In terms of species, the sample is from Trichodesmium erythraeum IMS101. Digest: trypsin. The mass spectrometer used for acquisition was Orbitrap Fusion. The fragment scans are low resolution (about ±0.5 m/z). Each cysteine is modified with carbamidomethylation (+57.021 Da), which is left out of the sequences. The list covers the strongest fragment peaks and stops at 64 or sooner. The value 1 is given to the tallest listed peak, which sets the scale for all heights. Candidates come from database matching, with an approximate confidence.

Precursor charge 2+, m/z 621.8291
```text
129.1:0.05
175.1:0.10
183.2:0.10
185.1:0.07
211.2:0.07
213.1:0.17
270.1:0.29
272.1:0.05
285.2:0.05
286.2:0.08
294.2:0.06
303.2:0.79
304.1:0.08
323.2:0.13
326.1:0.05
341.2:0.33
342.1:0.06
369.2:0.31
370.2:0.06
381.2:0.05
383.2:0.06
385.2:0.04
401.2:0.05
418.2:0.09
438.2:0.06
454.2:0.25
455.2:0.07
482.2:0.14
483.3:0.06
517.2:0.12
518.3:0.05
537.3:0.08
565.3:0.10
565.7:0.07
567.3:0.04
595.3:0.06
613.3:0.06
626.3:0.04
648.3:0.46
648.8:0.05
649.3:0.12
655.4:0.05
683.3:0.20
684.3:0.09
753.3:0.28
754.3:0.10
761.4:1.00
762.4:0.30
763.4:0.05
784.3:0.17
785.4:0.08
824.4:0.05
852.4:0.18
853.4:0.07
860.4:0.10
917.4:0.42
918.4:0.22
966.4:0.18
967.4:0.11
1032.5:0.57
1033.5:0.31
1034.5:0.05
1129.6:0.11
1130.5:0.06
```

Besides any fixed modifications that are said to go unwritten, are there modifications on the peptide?
No, none.

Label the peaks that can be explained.
y6: 761.4
y2: 303.2
y9: 1032.5
y5: 648.3
y8: 917.4
y9 M+1: 1033.5
y6 M+1: 762.4
a5: 454.2
y8 M+1: 918.4
b5: 482.2
y4: 517.2
y10: 1129.6
y10(2+): 565.3
a2: 183.2
y7: 860.4
y1: 175.1
y3: 418.2
b2: 211.2
y10 M+1: 1130.5
b6: 595.3
b4: 383.2
b5 M+1: 483.3
y6(2+): 381.2
y3-NH3: 401.2
y2-H2O: 285.2
b3: 326.1
y4 M+1: 518.3
a6: 567.3

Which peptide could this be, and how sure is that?
LPDGVIMVDQR (confidence 0.99)

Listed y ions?
y1, y2, y3, y4, y5, y6, y7, y8, y9 and y10.